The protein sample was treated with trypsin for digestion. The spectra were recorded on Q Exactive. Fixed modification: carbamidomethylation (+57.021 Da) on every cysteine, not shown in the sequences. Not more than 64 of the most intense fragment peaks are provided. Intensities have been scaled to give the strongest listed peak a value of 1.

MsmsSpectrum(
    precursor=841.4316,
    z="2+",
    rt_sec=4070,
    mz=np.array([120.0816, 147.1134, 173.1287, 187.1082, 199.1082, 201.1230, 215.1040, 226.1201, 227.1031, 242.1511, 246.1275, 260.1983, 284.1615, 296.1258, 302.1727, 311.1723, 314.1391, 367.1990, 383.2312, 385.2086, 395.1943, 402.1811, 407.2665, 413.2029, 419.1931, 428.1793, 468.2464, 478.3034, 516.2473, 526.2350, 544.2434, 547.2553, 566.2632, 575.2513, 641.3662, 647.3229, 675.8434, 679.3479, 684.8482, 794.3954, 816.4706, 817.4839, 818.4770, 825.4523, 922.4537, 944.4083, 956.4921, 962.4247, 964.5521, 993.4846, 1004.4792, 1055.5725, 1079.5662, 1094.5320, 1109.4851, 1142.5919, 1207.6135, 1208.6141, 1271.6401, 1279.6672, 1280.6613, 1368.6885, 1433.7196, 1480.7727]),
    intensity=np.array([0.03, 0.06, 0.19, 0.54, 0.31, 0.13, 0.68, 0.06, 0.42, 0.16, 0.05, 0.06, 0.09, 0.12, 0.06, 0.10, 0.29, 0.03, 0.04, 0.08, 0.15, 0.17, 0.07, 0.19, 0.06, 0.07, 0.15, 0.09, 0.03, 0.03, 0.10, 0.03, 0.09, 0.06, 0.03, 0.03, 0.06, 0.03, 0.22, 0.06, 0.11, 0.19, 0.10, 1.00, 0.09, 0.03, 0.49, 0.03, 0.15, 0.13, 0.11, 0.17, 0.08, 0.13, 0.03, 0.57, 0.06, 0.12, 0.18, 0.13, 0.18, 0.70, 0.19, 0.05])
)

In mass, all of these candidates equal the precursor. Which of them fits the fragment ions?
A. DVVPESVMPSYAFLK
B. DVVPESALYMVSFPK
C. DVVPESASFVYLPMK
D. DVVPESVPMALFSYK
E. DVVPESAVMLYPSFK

Answer: A, DVVPESVMPSYAFLK. Matched fragment ions of the b and y series: 12 for A, 7 for B, 7 for C, 8 for D and 7 for E.

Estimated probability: 0.99
Fragment ions: 147.11 = y1 | 260.20 = y2 | 407.27 = y3 | 478.30 = y4 | 641.37 = y5 | 825.45 = y7 | 956.49 = y8 | 1142.59 = y10 | 1271.64 = y11 | 1368.69 = y12 | 684.85 = y12++ | 215.10 = b2 | 675.84 = y12-H2O++ | 187.11 = a2 | 199.11 = int PE-CO | 227.10 = int PE | 413.20 = int VPES | 419.19 = int PSYA | 544.24 = int PESVM | 566.26 = int PSYAF | 679.35 = int PSYAFL | 120.08 = immonium F
Probably mixed in: LQCLPQSDFPELTAGAFTHSFR [z=3] - 242.15 = b2 | 402.18 = b3 | 647.32 = y5 | 794.40 = y6 | 922.45 = y8 | 1433.72 = y13